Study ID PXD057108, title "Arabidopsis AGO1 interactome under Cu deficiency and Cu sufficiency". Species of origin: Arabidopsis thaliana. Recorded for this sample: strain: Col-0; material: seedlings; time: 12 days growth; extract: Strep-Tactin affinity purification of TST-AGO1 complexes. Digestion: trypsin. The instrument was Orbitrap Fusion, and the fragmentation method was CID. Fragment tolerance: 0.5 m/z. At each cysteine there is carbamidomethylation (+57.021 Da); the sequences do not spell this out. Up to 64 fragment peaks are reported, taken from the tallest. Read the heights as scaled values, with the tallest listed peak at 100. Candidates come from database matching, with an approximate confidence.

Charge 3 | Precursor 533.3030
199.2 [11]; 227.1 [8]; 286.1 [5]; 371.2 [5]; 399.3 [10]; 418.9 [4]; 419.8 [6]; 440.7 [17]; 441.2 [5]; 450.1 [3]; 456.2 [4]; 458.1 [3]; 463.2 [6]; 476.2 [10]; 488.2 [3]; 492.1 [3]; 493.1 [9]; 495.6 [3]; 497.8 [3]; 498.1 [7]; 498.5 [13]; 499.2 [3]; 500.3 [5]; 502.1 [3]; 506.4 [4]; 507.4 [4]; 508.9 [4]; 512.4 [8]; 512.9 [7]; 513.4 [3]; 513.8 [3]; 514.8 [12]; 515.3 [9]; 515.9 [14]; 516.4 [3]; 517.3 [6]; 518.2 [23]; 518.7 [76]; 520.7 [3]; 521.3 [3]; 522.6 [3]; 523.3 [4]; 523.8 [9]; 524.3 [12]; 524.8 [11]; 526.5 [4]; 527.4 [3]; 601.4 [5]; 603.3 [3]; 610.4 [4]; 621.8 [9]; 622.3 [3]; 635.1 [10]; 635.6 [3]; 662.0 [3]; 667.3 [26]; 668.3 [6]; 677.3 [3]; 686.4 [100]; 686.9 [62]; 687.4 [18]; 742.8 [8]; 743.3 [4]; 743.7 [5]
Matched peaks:
mz,ion
601.4,y5
493.1,y8++
621.8,y10++
686.4,y11++
440.7,b7-H2O++
199.2,a2
Ranked matches:
- IIEEQERVIELAR | 0.99
PTMs: none
Matched intensity: 23%
Backbone bonds with an ion: 4 of 12
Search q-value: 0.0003
Residues whose order the peaks leave open: E4-Q5, E6-V8, I9-R13